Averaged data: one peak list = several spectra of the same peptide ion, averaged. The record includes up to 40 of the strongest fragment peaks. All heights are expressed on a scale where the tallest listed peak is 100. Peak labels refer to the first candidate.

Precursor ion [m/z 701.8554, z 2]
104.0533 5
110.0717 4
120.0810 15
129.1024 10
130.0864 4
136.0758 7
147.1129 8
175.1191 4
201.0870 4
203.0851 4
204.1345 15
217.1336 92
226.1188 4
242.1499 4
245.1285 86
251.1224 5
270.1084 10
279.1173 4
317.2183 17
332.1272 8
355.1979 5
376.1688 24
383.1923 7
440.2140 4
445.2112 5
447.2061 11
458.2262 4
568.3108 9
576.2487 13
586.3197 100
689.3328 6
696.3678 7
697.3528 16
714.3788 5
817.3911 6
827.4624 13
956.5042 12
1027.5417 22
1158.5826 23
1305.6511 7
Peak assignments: 586.3197 -> y6, 217.1336 -> a2, 245.1285 -> b2, 376.1688 -> b3, 1158.5826 -> y11, 1027.5417 -> y10, 317.2183 -> y3, 697.3528 -> y7-NH3, 204.1345 -> y2, 120.0810 -> imm F, 827.4624 -> y8, 576.2487 -> b5, 956.5042 -> y9, 447.2061 -> b4, 270.1084 -> internal PGD, 129.1024 -> y1-H2O, 568.3108 -> y6-H2O, 147.1129 -> y1, 332.1272 -> internal MAE, 1305.6511 -> y12, 383.1923 -> internal PGDL, 696.3678 -> y7-H2O, 689.3328 -> b6, 817.3911 -> b7, 714.3788 -> y7, 251.1224 -> internal FM-CO, 104.0533 -> imm M, 445.2112 -> internal MAEL, 242.1499 -> internal LQ, 201.0870 -> internal AE, 440.2140 -> internal PGDLG, 130.0864 -> y1-NH3, 203.0851 -> internal MA, 279.1173 -> internal FM, 226.1188 -> internal QP
Putative IDs:
1) PFMAELQPGDLGK: 99%
Calculated mass: 1401.6962 Da; Share of listed intensity explained: 96%; Bonds covered: 10 of 12; Protein match: Ketol-acid reductoisomerase (NADP(+)) (ilvC, P05793); Position in protein: 434-446; Protein's organism: Escherichia coli; Stretches of unproven order: P8-D10

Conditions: Sample source (organism): Escherichia coli. The technique used to fragment the peptides was HCD.